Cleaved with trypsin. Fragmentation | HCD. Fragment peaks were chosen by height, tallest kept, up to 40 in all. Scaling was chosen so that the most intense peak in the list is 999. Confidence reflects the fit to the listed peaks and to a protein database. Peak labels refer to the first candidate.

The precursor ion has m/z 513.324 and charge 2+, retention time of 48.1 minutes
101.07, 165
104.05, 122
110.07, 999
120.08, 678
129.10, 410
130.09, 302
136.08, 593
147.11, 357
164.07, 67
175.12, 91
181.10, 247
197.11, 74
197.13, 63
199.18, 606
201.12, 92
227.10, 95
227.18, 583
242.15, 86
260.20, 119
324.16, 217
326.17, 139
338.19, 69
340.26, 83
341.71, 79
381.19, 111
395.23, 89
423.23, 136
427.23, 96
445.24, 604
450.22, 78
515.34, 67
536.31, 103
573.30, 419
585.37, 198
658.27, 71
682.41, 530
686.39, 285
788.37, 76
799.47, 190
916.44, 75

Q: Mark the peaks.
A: [(147.11, "y1 +K"), (445.24, "y5"), (573.30, "y7 +GA"), (686.39, "y8 +L"), (799.47, "y9 +L"), (227.18, "b2 +LL"), (340.26, "b3 +L"), (129.10, "y1-18"), (130.09, "y1-17"), (427.23, "y5-18"), (199.18, "a2"), (242.15, "int(LGA)")]

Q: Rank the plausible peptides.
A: LLLLGAPGSGK
Confidence: firm
Probable co-eluting peptide: KDHMYLQLSHLPPEVLK/4 at m/z 512.78, with y2 260.20, b3 381.19, y5 585.37, y6 682.41, b7 916.44